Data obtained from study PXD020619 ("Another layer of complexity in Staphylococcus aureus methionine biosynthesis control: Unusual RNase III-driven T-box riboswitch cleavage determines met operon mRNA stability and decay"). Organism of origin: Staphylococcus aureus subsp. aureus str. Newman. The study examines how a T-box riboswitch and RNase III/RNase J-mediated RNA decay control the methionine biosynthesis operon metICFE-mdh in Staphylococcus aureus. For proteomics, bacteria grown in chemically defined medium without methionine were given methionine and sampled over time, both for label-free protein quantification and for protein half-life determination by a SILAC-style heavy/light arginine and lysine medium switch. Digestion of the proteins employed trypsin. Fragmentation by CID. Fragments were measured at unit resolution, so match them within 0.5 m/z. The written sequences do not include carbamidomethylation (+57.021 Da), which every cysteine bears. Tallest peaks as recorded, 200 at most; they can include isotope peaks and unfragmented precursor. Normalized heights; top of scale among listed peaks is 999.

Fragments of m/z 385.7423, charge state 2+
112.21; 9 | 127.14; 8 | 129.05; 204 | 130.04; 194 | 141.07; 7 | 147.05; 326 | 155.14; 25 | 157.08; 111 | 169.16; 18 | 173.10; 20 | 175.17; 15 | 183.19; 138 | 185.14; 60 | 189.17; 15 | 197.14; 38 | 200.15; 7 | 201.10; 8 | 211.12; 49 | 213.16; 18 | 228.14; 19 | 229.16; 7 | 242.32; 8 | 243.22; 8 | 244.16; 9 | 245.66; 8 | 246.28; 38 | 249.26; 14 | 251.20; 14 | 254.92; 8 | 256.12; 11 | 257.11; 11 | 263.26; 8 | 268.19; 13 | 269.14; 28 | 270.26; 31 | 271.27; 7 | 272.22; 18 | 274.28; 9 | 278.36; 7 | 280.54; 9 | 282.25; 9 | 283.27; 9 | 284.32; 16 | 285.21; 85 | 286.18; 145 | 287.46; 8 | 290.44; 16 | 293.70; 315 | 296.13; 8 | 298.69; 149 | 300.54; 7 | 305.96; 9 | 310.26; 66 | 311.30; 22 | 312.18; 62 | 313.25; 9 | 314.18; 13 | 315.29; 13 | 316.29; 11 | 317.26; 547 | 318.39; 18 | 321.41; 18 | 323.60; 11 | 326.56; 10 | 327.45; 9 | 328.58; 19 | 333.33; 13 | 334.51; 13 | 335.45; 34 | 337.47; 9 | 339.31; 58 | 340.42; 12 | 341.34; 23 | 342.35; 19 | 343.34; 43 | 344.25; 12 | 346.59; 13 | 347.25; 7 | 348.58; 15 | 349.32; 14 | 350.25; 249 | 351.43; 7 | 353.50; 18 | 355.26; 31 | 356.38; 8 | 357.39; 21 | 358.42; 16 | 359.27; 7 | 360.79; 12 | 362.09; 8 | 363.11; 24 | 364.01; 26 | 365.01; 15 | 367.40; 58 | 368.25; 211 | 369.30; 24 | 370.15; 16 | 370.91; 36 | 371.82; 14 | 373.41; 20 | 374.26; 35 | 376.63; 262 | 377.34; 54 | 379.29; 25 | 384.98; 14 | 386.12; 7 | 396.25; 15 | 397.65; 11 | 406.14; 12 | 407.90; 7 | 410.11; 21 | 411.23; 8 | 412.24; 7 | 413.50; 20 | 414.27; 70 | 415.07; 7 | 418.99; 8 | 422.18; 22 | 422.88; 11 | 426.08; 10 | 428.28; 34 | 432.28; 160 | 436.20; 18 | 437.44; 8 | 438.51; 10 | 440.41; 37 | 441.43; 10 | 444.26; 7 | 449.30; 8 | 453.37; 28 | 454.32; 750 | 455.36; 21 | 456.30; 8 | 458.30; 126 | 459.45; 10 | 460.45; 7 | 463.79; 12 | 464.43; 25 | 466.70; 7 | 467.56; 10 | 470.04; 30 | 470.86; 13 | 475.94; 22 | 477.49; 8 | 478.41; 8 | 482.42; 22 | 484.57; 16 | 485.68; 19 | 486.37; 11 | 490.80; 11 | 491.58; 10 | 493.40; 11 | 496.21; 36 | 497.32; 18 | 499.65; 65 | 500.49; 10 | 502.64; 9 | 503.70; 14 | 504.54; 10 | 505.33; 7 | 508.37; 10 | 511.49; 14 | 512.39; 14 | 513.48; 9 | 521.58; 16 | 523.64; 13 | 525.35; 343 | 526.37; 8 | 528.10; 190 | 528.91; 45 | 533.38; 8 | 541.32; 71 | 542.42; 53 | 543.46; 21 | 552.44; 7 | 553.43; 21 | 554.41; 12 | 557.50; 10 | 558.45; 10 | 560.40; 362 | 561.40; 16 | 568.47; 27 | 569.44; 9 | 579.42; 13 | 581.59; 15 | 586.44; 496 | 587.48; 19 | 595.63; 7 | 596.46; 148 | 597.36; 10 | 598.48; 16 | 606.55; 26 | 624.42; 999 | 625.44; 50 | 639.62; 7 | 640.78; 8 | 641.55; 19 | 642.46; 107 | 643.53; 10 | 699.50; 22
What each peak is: no assignments
Peptide call: no confident match
Neutral mass: 769.470 Da